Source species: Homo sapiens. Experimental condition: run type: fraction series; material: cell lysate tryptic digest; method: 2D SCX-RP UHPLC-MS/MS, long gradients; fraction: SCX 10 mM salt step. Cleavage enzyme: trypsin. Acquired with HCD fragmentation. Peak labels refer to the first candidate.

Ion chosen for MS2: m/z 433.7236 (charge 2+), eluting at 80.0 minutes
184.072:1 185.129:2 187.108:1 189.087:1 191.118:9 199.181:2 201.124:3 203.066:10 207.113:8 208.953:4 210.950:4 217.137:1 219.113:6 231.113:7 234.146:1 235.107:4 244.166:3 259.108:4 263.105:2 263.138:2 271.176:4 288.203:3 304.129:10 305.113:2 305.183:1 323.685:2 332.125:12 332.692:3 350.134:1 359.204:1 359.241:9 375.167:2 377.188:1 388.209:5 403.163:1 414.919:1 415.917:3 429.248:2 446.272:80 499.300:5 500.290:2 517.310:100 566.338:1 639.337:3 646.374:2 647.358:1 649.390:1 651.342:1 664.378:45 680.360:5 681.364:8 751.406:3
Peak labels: y2 (288.203) | y3 (359.241) | y4 (446.272) | y5 (517.310) | y6 (664.378) | y6^2 (332.692) | y7 (751.406) | b2 (203.066) | b3 (350.134) | y2-NH3 (271.176) | y4-NH3 (429.248) | y5-H2O (499.300) | y6-H2O (646.374) | y6-H2O^2 (323.685) | b3-H2O (332.125) | b4-H2O (403.163) | internal AL (185.129) | internal FA-CO (191.118) | internal SF-CO (207.113) | internal FA (219.113) | internal SF (235.107)
Likeliest peptide: N[Deamidated]SFASALR
Posterior probability: 99%
Could also be: none
Formula: C37H59N11O13
Monoisotopic mass: 865.4294 Da
Precursor mass error: +3.8 ppm
Explained intensity: 78%
Cleavages seen: 6 of 7
Source protein: CCR4-NOT transcription complex subunit 1 (CNOT1, A5YKK6)
Position in protein: 1471-1478
Neutral mass: 865.433 Da
Stretches of unproven order: L7-R8